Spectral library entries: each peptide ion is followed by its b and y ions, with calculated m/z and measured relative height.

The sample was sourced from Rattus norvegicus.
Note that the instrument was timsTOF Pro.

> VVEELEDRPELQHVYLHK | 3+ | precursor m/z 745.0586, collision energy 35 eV
397.256	337	y3+
534.272	378	b9++
560.319	378	y4+
570.313	360	b5+
659.388	301	y5+
719.365	53	b12++
767.910	479	y12++
796.446	278	y6+
832.431	455	y13++
888.973	296	y14++
953.495	420	y15++
1018.016	999	y16++
1044.031	171	b17++
1067.537	384	b9+
1067.550	502	y17++

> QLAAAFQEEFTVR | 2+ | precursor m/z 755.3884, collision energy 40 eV
313.187	483	b3+
602.330	415	b6+
651.346	763	y5+
780.389	999	y6+
908.447	393	y7+
1055.516	202	y8+
1126.553	629	y9+
1197.590	348	y10+
1236.589	112	b11+
1268.627	640	y11+

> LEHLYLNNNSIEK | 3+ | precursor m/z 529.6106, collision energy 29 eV
276.155	464	y2+
380.193	576	b3+
389.239	488	y3+
442.237	448	b7++
476.271	999	y4+
493.277	488	b4+
590.314	559	y5+
656.338	607	b11++
656.340	703	b5+
672.849	208	y11++
704.357	639	y6+
737.370	80	y12++
769.424	352	b6+
818.400	791	y7+
883.467	360	b7+
931.484	408	y8+

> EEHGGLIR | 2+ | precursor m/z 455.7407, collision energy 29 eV
259.092	236	b2+
288.203	192	y2+
396.151	188	b3+
401.287	183	y3+
453.173	141	b4+
458.309	246	y4+
510.194	134	b5+
515.330	999	y5+
623.278	146	b6+
652.389	163	y6+
736.362	180	b7+
781.432	127	y7+

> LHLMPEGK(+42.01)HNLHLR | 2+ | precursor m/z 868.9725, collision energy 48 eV
251.150	731	b2+
288.203	160	y2+
364.234	999	b3+
425.262	213	y3+
495.275	630	b4+
538.346	228	y4+
652.389	398	y5+
721.370	153	b6+
778.392	55	b7+
789.448	311	y6+
948.497	139	b8+
959.553	153	y7+
1016.575	180	y8+
1085.556	125	b9+
1145.617	122	y9+
1199.599	26	b10+
1242.670	532	y10+
1312.683	22	b11+
1373.711	216	y11+
1486.795	141	y12+

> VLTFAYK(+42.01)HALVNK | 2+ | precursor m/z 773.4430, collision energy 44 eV
213.160	313	b2+
314.207	423	b3+
360.224	474	y3+
473.308	813	y4+
532.313	584	b5+
544.345	813	y5+
681.404	719	y6+
695.376	398	b6+
851.510	652	y7+
865.482	76	b7+
1002.541	305	b8+
1014.573	618	y8+
1073.578	999	b9+
1085.610	610	y9+
1186.662	76	b10+
1232.679	339	y10+
1285.730	525	b11+
1333.726	364	y11+
1399.773	330	b12+

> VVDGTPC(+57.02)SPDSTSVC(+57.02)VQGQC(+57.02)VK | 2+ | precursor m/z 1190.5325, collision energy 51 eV
406.212	985	y3+
472.240	446	b5+
534.270	621	y4+
591.292	999	y5+
719.350	837	y6+
816.356	716	b8+
978.450	122	y8+
1077.518	770	y9+
1352.630	567	y12+
1564.709	742	y14+

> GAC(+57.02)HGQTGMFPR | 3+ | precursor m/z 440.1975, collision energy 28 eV
272.172	999	y2+
419.240	232	y3+
426.155	901	b4+
483.177	232	b5+
515.748	562	y9++
550.281	874	y4+
607.302	963	y5+
611.235	785	b6+
708.350	999	y6+
769.305	89	b8+
836.408	392	y7+
893.430	419	y8+
900.345	482	b9+

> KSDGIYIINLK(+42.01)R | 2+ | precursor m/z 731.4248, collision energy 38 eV
331.161	292	b3+
388.183	602	b4+
458.309	304	y3+
501.267	465	b5+
572.352	825	y4+
664.330	341	b6+
685.436	999	y5+
777.414	484	b7+
798.520	74	y6+
890.498	254	b8+
961.583	267	y7+
1074.667	279	y8+
1117.625	310	b10+
1131.688	304	y9+
1246.715	130	y10+
1333.747	192	y11+

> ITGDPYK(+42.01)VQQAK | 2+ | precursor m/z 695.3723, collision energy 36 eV
215.139	612	b2+
218.150	176	y2+
346.208	549	y3+
387.187	605	b4+
474.267	788	y4+
484.240	408	b5+
573.336	971	y5+
647.304	506	b6+
743.441	689	y6+
817.409	408	b7+
906.504	317	y7+
916.477	317	b8+
1003.557	999	y8+
1044.536	281	b9+
1118.584	492	y9+
1175.605	500	y10+
1276.653	310	y11+

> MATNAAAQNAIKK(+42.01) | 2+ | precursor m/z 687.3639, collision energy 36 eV
304.133	574	b3+
317.218	545	y2+
418.175	354	b4+
430.302	312	y3+
489.213	475	b5+
501.340	645	y4+
560.250	361	b6+
615.382	595	y5+
631.287	638	b7+
743.441	446	y6+
814.478	999	y7+
873.388	446	b9+
885.515	453	y8+
956.552	539	y9+
1070.595	191	y10+
1171.643	227	y11+
1242.680	71	y12+

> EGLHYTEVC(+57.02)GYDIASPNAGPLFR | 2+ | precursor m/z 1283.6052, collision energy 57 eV
600.278	988	b5+
830.368	999	b7+
929.436	430	b8+
958.510	269	y9+
1029.548	408	y10+
1089.467	526	b9+

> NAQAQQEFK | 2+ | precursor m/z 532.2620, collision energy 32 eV
294.181	476	y2+
314.146	90	b3+
423.224	264	y3+
513.242	189	b5+
551.282	452	y4+
641.300	264	b6+
679.341	264	y5+
750.378	999	y6+
770.343	137	b7+
878.437	335	y7+
949.474	179	y8+